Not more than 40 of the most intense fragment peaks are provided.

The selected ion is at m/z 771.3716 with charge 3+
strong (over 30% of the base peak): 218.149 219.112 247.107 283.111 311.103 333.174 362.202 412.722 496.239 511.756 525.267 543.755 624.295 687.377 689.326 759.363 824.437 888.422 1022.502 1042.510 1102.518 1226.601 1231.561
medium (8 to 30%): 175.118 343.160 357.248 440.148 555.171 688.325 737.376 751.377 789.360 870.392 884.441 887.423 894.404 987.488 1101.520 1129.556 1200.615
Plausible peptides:
1. KGPQLYHM[Oxidation]DPSGTFIQYDAK (0.99)
Formula: C104H154N26O32S
Share of listed intensity explained: 39%
Backbone bonds with an ion: 11 of 19
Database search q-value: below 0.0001
Source protein: Proteasome subunit alpha type (MEDL_2383, A0A8S3PV36)
Taxon: Mytilus edulis
Observed mass: 2311.093 Da
Fragment matches: 218.15 (y2), 333.17 (y3), 343.16 (PSGT internal), 412.72 (b7²⁺), 496.24 (y4), 543.76 (b9²⁺), 624.30 (y5), 687.38 (b6), 737.38 (y6), 824.44 (b7), 884.44 (y7), 1022.50 (b9-CH4SO), 1042.51 (y9), 1129.56 (y10), 1226.60 (y11)

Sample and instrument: Sampled organism(s): Mytilus edulis. Sample details: material: digestive gland mitochondria; extract: phosphoprotein enrichment; treatment: normoxic control. Protease: trypsin. Spectrometer: Q Exactive.